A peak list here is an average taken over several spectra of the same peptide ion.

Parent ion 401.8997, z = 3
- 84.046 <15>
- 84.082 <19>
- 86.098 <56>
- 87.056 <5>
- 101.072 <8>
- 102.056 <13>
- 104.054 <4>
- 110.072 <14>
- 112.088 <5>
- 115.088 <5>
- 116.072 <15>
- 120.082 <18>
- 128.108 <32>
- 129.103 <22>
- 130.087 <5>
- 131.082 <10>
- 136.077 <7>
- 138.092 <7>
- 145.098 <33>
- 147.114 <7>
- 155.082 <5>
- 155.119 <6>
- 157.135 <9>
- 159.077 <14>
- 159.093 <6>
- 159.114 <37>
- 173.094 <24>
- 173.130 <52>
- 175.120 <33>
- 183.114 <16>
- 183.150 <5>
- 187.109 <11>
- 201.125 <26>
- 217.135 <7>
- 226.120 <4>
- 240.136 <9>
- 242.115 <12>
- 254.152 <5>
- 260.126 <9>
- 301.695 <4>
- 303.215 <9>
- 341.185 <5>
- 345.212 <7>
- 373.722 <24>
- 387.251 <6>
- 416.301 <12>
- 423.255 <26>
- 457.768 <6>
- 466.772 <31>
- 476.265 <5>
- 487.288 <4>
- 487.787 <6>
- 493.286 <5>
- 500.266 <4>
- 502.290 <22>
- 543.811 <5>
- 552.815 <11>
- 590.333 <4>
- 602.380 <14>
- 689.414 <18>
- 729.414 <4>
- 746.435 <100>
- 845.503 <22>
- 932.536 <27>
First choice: VTASVGSWIKR
P(correct): 0.99
Modified residues: none
Calculated mass: 1202.6772 Da
Intensity explained: 75%
Taxon: Escherichia coli
Residues whose order the peaks leave open: none
Annotation: y6 = 746.44, imm L/I = 86.10, a2 = 173.13, SV-CO internal = 159.11, y1 = 175.12, TA-CO internal = 145.10, y8^2 = 466.77, y8 = 932.54, b2 = 201.13, y7^2 = 423.26, TA internal = 173.09, y6^2 = 373.72, y9^2 = 502.29, y7 = 845.50, imm K-NH3 = 84.08, y5 = 689.41, b2-H2O = 183.11, y4 = 602.38, AS internal = 159.08, TAS-H2O internal = 242.12, y3 = 416.30, SV internal = 187.11, y10^2 = 552.82, AS-CO internal = 131.08, y2 = 303.22, TAS internal = 260.13, y5^2 = 345.21, imm W = 159.09, y8-H2O^2 = 457.77, b4-H2O = 341.19, b3-H2O = 254.15, y10-H2O^2 = 543.81, y9-H2O^2 = 493.29, TA-H2O internal = 155.08, imm R-NH3 = 112.09, y6-NH3 = 729.41, y4^2 = 301.70

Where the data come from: Sampled organism(s): Escherichia coli. Fragmentation used: HCD.